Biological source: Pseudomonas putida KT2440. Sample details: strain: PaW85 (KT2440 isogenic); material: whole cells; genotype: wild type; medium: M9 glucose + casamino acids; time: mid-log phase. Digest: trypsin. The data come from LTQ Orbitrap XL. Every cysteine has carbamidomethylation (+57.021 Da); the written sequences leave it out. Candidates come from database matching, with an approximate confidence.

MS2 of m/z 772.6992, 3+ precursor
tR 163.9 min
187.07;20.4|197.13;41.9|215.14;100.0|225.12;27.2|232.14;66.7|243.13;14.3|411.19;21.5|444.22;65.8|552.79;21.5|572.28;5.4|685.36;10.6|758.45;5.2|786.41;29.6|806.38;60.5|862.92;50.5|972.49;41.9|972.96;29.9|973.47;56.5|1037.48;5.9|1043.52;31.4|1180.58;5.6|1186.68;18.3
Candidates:
#1 ELEGYLTDNTHAWTLQPDGR | very high
PTMs: none
Chemical formula: C101H150N28O35
Intensity explained: 88%
Backbone bonds with an ion: 12 of 19
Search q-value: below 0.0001
Peak assignments:
ion	m/z
a2+	215.14
y2+	232.14
y4+	444.22
y14++	806.38
y17++ 13C	973.47
y15++	862.92
y8+	972.49
y9+	1043.52
y17++	972.96
y7+	786.41
b2-H2O+	225.12
b4-H2O+	411.19
internal EG	187.07
b2+	243.13
y6+	685.36
y18++	1037.48
y10+	1180.58
y5+	572.28